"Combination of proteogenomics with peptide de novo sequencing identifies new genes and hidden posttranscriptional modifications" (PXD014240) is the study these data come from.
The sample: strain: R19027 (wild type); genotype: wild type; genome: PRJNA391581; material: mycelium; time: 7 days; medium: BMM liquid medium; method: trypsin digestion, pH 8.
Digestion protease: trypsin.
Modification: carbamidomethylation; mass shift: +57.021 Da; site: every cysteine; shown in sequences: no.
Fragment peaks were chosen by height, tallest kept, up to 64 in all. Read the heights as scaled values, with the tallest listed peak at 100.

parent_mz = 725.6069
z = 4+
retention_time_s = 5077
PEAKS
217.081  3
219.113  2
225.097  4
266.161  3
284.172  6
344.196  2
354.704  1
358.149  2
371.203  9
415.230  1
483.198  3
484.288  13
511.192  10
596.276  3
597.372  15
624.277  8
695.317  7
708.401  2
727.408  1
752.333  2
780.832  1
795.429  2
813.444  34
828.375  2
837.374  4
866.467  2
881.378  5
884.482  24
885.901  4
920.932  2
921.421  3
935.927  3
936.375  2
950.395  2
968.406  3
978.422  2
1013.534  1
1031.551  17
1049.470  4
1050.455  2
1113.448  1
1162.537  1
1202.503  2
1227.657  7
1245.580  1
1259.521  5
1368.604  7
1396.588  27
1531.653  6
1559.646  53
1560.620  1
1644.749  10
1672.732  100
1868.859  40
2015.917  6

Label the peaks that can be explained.
y2 +HK 284.17 | y3 +S 371.20 | y4 +L 484.29 | y5 +I 597.37 | y7 +SE 813.44 | y8 +A 884.48 | y9 +F 1031.55 | y11 +PV 1227.66 | b4 511.19 | b5 +I 624.28 | b6 +A 695.32 | b7 +G 752.33 | b8 +E 881.38 | b9 +S 968.41 | b11 +YA 1202.50 | b12 +G 1259.52 | b13 +H 1396.59 | b14 +Y 1559.65 | b15 +I 1672.73 | b17 +PV 1868.86 | b18 +F 2015.92 | y2-H2O 266.16 | y6-H2O 708.40 | y6-H2O(2+) 354.70 | y7-H2O 795.43 | y8-H2O 866.47 | y9-H2O 1013.53 | b9-H2O 950.40 | b10-H2O 1113.45 | a4 483.20 | a14 1531.65 | a15 1644.75 | ES internal 217.08 | FA internal 219.11 | SH internal 225.10 | PVF internal 344.20 | GHY internal 358.15 | PVFA internal 415.23

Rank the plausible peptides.
(-17.03)-QDFHIAGESYAGHYIPVFASEILSHK, probability 0.99

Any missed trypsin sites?
None were missed.

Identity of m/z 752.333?
Identity of m/z 752.333: b7 - the first 7 residues (QDFHIAG), charge 1+.

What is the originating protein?
Carboxypeptidase (SMACR_01911, A0A8S8ZX07), residues 270 to 295.